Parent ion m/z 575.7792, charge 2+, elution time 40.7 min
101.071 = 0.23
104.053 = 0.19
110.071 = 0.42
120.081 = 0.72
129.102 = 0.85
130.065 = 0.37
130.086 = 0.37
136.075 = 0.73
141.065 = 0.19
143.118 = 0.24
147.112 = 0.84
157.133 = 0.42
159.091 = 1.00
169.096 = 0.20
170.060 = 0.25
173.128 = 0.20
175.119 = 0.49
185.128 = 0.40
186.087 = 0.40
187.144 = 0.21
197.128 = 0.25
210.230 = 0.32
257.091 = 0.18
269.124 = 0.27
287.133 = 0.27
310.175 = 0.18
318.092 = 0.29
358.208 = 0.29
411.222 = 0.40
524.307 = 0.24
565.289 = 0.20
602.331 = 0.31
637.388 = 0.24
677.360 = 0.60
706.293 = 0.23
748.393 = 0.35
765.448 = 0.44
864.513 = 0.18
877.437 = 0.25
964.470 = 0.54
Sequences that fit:
#1 WSEAPLYER: 99%
Modified residues: none | Precursor mass error: -1.4 ppm | Share of listed intensity explained: 29% | Backbone bonds with an ion: 5 of 8 | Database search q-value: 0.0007 | From protein: LOW QUALITY PROTEIN: dynein beta chain, ciliary-like (LOC116291215, A0A6P8HER0) | Residues whose order the peaks leave open: P5-E8
Peak labels:
* 159.091 = W immonium
* 136.075 = Y immonium
* 677.360 = y5
* 964.470 = y8
* 175.119 = y1
* 748.393 = y6
* 287.133 = y2-NH3
* 877.437 = y7
Probable co-eluting peptide: ANTVQLITYK [z=2] - y1 147.112, b2 186.087, y2 310.175, y3 411.222, y4 524.307, y5 637.388, y6 765.448, y7 864.513

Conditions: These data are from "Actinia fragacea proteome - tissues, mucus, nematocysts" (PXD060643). The sample comes from Actinia fragacea. Sample details: material: nematocysts; extract: SDT buffer protein extract, trypsin digest. The proteins had been digested by trypsin. Instrument of acquisition: Q Exactive HF.